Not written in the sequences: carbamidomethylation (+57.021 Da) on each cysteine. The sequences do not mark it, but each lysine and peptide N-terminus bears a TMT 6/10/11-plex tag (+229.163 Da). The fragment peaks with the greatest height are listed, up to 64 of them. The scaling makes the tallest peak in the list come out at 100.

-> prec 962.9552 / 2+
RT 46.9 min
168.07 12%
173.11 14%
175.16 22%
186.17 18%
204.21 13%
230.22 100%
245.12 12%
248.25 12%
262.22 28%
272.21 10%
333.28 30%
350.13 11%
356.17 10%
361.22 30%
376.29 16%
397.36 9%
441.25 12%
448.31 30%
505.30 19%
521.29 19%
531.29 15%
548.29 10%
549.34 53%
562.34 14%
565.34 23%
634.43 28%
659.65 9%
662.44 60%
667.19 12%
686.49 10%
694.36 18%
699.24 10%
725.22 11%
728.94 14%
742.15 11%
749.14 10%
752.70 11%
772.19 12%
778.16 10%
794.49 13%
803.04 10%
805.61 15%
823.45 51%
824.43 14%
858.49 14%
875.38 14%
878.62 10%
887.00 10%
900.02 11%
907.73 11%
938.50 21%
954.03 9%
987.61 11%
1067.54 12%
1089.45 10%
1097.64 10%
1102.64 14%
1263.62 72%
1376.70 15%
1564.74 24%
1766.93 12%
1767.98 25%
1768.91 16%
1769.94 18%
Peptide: MSTLPVEDEESSESR (99%)
PTMs: only the fixed ones
Precursor error: +1.2 ppm
Matched intensity: 53%
Bond coverage: 11 of 14
From protein: General transcription factor II-I (GTF2I, P78347)
Location: 6-20
Species: Homo sapiens
Observed mass: 1923.896 Da
Cleavage: one end was not made by the enzyme
Order not fixed by the main ion series: P5-V6, S11-E13
Peak assignments:
168.07 12% ?
173.11 14% ?
175.16 22% y(1)+
186.17 18% ?
204.21 13% ?
230.22 100% ?
245.12 12% y(2)-NH3+
248.25 12% ?
262.22 28% y(2)+
272.21 10% ?
333.28 30% a(1)+
350.13 11% ?
356.17 10% ?
361.22 30% b(1)+
376.29 16% ?
397.36 9% ?
441.25 12% ?
448.31 30% b(2)+
505.30 19% ?
521.29 19% a(3)+
531.29 15% b(3)-H2O+
548.29 10% y(5)-NH3+
549.34 53% b(3)+
562.34 14% ?
565.34 23% y(5)+
634.43 28% a(4)+
659.65 9% ?
662.44 60% b(4)+
667.19 12% ?
686.49 10% ?
694.36 18% y(6)+
699.24 10% ?
725.22 11% ?
728.94 14% ?
742.15 11% ?
749.14 10% ?
752.70 11% ?
772.19 12% ?
778.16 10% ?
794.49 13% ?
803.04 10% ?
805.61 15% ?
823.45 51% y(7)+
824.43 14% y(7)+ iso1
858.49 14% b(6)+
875.38 14% ?
878.62 10% ?
887.00 10% ?
900.02 11% ?
907.73 11% ?
938.50 21% y(8)+
954.03 9% p-H2O++
987.61 11% b(7)+
1067.54 12% y(9)+
1089.45 10% ?
1097.64 10% ?
1102.64 14% b(8)+
1263.62 72% y(11)+
1376.70 15% y(12)+
1564.74 24% y(14)+
1766.93 12% ?
1767.98 25% ?
1768.91 16% ?
1769.94 18% ?

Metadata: This one is from Homo sapiens. Digested with trypsin. Tandem mass spectra were obtained on Orbitrap Fusion by means of HCD fragmentation. Fragments were measured at unit resolution, so match them within 0.5 m/z.